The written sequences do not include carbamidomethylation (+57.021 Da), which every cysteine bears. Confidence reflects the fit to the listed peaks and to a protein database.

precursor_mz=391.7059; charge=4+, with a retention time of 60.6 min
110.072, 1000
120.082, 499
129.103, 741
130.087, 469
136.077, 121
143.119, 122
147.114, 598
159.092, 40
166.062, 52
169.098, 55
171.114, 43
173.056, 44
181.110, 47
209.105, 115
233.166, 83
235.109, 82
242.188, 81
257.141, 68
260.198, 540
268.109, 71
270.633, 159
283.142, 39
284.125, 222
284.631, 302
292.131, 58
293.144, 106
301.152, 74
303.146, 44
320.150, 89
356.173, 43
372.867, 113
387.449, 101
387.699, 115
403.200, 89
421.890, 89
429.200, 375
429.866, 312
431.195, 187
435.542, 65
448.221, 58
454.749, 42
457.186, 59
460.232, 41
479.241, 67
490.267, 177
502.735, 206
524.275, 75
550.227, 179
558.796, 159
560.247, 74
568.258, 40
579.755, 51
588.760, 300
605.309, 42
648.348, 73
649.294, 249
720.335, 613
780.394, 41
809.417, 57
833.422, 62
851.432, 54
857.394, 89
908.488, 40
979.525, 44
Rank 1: KGN[Deamidated]FHAVYRDDLK
Estimated probability: 99%
PTMs: deamidation on N3; Calculated monoisotopic mass: 1562.7841 Da; Precursor error: +6.6 ppm; Matched intensity: 68%; Cleavages seen: 9 of 12; Protein match: Protein S100-A8 (S100A8, P05109); Protein positions: 23-35; Protein's organism: Homo sapiens; Order taken from the database: Y8-D11
Assigned peaks:
147.114 → y1+ +K
260.198 → y2+ +L
809.417 → y6+
908.488 → y7+ +V
454.749 → y7++
979.525 → y8+ +A
490.267 → y8++
558.796 → y9++ +H
372.867 → y9+++
421.890 → y10+++ +F
460.232 → y11+++ +N[Deamidated]
479.241 → y12+++ +G
301.152 → b3+ +KGN[Deamidated]
448.221 → b4+ +F
293.144 → b5++ +H
435.542 → b11+++
129.103 → y1-H2O+
130.087 → y1-NH3+
242.188 → y2-H2O+
169.098 → b2-NH3+
283.142 → b3-H2O+
284.125 → b3-NH3+
431.195 → b4-NH3+
568.258 → b5-NH3+
284.631 → b5-NH3++
320.150 → b6-NH3++
387.449 → p-NH3++++
143.119 → internal AV-CO
171.114 → internal AV
173.056 → internal GN[Deamidated]
181.110 → internal HA-CO
209.105 → internal HA
356.173 → internal FHA
457.186 → internal GN[Deamidated]FH
550.227 → internal YRDD
110.072 → Imm-H
120.082 → Imm-F
136.077 → Imm-Y
387.699 → p-NH3++++ iso1

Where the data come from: Species sampled: Homo sapiens. Sample details: method: Q Exactive, LC-MS/MS. Tandem mass spectra were obtained by HCD.